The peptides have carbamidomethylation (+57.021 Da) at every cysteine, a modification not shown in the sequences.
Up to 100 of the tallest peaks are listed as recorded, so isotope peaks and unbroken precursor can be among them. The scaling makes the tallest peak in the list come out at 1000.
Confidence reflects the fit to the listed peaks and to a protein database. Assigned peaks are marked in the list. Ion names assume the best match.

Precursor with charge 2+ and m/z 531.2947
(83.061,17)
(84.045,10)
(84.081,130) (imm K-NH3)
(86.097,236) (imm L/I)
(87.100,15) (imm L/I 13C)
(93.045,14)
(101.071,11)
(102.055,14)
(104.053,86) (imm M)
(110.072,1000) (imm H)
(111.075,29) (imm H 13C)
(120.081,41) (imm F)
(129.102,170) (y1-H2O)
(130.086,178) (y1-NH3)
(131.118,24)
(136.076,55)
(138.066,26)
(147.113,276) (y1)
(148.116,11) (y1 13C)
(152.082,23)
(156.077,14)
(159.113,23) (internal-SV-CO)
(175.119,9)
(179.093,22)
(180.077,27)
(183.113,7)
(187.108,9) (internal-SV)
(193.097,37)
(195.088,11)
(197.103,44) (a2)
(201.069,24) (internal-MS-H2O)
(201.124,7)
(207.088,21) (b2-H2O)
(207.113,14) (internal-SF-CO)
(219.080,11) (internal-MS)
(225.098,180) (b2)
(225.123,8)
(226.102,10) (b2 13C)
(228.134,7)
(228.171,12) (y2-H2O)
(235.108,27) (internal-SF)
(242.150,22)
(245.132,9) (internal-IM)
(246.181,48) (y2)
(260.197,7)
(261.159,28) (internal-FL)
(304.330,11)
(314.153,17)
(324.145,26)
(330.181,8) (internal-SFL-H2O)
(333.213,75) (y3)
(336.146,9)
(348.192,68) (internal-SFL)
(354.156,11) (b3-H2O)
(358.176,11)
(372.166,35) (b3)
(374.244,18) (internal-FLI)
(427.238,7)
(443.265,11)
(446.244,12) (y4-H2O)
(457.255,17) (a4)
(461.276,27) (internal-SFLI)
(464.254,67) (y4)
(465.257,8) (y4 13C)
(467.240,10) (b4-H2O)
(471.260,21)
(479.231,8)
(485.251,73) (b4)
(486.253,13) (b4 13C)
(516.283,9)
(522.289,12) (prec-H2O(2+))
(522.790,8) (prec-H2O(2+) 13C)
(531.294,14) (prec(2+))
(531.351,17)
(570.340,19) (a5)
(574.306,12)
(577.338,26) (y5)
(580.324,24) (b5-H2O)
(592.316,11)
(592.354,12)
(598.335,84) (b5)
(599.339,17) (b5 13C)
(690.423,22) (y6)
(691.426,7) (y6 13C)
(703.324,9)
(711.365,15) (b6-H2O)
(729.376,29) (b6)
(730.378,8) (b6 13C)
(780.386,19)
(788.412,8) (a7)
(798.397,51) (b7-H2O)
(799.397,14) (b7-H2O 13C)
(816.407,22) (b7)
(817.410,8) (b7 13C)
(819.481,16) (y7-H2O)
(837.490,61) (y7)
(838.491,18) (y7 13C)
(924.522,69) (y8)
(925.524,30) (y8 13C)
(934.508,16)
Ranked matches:
1. HSFLIMSVK (firm, 99%)
Modified residues: none; Elemental formula: C49H80N12O12S; Theoretical neutral mass: 1060.5739 Da; Precursor error: +0.9 ppm; Intensity explained: 86%; Observed mass: 1060.575 Da; Residues whose order the peaks leave open: none

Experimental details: Digestion enzyme: trypsin. Instrument | Q Exactive.